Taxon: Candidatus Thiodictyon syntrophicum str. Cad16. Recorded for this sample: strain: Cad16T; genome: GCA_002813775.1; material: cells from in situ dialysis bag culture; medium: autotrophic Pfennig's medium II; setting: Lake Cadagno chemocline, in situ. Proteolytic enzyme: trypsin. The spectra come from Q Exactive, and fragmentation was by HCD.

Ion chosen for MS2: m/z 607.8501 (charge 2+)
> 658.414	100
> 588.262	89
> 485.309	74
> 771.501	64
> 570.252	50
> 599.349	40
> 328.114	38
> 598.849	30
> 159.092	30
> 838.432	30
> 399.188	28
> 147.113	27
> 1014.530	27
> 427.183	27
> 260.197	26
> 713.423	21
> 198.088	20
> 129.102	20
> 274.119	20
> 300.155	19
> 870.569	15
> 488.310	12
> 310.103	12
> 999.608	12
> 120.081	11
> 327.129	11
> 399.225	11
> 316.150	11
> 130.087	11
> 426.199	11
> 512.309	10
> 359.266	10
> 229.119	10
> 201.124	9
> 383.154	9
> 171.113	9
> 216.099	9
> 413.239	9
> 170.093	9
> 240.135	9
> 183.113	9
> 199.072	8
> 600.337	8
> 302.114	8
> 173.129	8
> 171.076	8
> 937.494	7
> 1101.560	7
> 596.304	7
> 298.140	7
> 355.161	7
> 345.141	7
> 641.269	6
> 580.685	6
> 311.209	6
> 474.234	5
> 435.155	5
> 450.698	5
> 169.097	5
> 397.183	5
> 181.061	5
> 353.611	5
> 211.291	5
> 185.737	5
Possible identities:
  QSEVLGLEVLK 0.90
Elemental formula: C54H95N13O18
Monoisotopic mass: 1213.6918 Da
Error: -5.1 ppm
Share of listed intensity explained: 55%
Backbone bonds with an ion: 8 of 10
Observed mass: 1213.686 Da
Peaks accounted for: y1-18 at 129.102, y1-17 at 130.087, y1 at 147.113, internal LG at 171.113, b2-18 at 198.088, b2-17 at 199.072, internal EV-28 at 201.124, b2 at 216.099, internal EV at 229.119, y2 at 260.197, internal SEV-18 at 298.140, internal GLE at 300.155, internal SEV at 316.150, b3-18 at 327.129, b3-17 at 328.114, b3 at 345.141, y3 at 359.266, internal EVLG at 399.225, internal LGLE at 413.239, b4-18 at 426.199, b4-17 at 427.183, y4 at 488.310, b6-18 at 596.304, precursor-18(2+) at 598.849, precursor-18(2+) M+1 at 599.349, y6 at 658.414, y7 at 771.501, b8-18 at 838.432, y8 at 870.569, b9-18 at 937.494, y9 at 999.608